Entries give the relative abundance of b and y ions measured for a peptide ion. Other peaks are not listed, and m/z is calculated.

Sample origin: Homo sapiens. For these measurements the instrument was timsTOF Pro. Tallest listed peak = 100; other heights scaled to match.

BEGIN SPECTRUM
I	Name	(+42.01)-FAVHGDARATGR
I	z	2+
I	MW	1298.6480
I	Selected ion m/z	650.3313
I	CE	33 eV
Ion m/z,norm. int.,ion
261.123,64,b2
360.192,54,b3
631.363,12,y6
669.299,35,b6
896.437,44,b8
1039.539,100,y10
1125.544,46,b11
END SPECTRUM

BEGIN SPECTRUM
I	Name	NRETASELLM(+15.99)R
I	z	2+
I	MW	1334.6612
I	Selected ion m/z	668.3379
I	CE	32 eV
Ion m/z,norm. int.,ion
400.194,58,b3
572.279,15,b5
659.311,68,b6
788.353,100,b7
835.434,46,y7
901.437,53,b8
1161.557,15,b10
END SPECTRUM

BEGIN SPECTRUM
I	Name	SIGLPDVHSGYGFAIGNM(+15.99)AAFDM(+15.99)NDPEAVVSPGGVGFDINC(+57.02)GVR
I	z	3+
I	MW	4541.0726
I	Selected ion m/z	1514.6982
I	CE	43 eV
Ion m/z,norm. int.,ion
371.229,38,b4
605.282,48,y5
1037.483,35,y9
1193.573,66,y11
1434.679,48,y14
1514.665,100,y29 2+
END SPECTRUM

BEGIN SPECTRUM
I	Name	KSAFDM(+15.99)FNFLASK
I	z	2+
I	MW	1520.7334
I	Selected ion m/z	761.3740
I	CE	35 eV
Ion m/z,norm. int.,ion
216.134,100,b2
234.145,49,y2
305.182,63,y3
418.266,38,y4
1217.566,48,b10
1288.603,19,b11
END SPECTRUM

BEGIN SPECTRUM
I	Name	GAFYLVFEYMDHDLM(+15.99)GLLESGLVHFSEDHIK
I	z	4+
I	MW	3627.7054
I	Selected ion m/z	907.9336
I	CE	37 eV
Ion m/z,norm. int.,ion
260.197,93,y2
276.134,48,b3
397.256,44,y3
439.198,33,b4
512.283,29,y4
552.282,100,b5
556.280,48,y9 2+
651.350,25,b6
684.849,64,y12 2+
728.357,18,y6
749.370,61,y13 2+
805.912,37,y14 2+
875.426,34,y7
890.965,47,y16 2+
927.461,55,b8
1012.485,72,y8
1111.553,44,y9
1147.068,20,y20 2+
1270.101,29,y22 2+
END SPECTRUM

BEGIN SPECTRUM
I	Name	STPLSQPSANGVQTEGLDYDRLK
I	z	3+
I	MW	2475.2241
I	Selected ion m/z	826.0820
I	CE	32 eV
Ion m/z,norm. int.,ion
399.224,80,b4
416.298,67,y3
486.256,39,b5
614.314,87,b6
711.367,57,b7
747.383,85,y13 2+
804.405,77,y14 2+
922.499,57,y7
931.966,57,y17 2+
979.521,60,y8
995.995,99,y18 2+
1039.511,76,y19 2+
1040.501,75,b11
1096.053,100,y20 2+
1108.563,47,y9
1139.569,49,b12
1144.579,98,y21 2+
1209.611,51,y10
END SPECTRUM

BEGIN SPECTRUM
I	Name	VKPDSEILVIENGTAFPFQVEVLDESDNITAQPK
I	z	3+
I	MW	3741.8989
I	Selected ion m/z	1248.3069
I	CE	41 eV
Ion m/z,norm. int.,ion
244.166,99,y2
544.309,69,y5
769.409,41,b7
779.883,72,y14 2+
783.922,74,b15 2+
857.457,84,b16 2+
973.495,100,y9
1015.508,51,y18 2+
1043.546,88,b19 2+
1089.042,63,y19 2+
1102.537,52,y10
1157.602,74,b21 2+
1558.760,60,y14
END SPECTRUM

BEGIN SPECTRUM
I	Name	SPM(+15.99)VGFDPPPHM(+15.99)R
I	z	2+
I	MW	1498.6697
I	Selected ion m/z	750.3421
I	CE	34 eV
Ion m/z,norm. int.,ion
653.319,78,y5
750.313,86,b7
750.372,8,y6
847.365,48,b8
1069.488,8,y9
1325.565,100,b12
END SPECTRUM